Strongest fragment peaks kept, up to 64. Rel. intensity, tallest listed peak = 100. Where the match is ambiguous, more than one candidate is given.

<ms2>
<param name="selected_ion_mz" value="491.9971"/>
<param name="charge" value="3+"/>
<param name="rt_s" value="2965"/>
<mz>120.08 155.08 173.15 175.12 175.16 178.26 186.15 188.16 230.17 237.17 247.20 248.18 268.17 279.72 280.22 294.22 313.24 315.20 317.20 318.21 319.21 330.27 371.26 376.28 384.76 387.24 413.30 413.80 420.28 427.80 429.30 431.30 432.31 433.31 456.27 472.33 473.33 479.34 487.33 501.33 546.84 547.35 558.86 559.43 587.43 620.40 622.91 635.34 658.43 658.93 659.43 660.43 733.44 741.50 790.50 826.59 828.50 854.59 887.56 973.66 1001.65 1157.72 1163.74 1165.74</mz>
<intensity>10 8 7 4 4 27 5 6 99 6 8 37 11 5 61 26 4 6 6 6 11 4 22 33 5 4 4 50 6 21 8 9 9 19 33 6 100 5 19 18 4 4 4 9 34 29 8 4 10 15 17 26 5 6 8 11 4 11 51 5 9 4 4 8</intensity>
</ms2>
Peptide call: [TMT6plex]-K[TMT6plex]PGIFPK[TMT6plex]
Confidence in the match: 99%
PTMs: a TMT 6/10/11-plex tag on the N-terminus, a TMT 6/10/11-plex tag on K1 and a TMT 6/10/11-plex tag on K7
Calculated mass: 1472.9688 Da
Error: +0.5 ppm
Explained intensity: 51%
Bond coverage: 6 of 6
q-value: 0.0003
Precursor neutral mass: 1472.969 Da
Order taken from the database: none
Annotated peaks:
* 120.08 = immonium F
* 230.17 = whole tag
* 237.17 = y2(2+)
* 268.17 = int. PGI
* 294.22 = b1(2+)
* 371.26 = b3(2+)
* 376.28 = y1
* 387.24 = y5-17(2+)
* 427.80 = b4(2+)
* 473.33 = y2
* 501.33 = b5(2+)
* 559.43 = a1
* 587.43 = b1
* 620.40 = y3
* 741.50 = b3
* 790.50 = y5
* 826.59 = a4
* 854.59 = b4
* 887.56 = y6
* 973.66 = a5
* 1001.65 = b5

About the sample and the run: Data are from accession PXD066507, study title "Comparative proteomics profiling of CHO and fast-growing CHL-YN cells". The origin of the sample is Cricetulus griseus. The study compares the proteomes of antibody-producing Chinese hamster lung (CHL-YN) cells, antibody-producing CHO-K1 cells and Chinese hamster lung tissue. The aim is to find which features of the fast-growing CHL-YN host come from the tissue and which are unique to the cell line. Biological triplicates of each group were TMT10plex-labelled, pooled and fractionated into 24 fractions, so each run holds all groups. The sample: tmt channels: CHO-K1-IgG cells, CHL-YN-IgG cells, lung tissue (triplicates); fraction: 23. The proteins had been digested by trypsin. Precursors were fragmented using HCD; instrument: Orbitrap Fusion Lumos.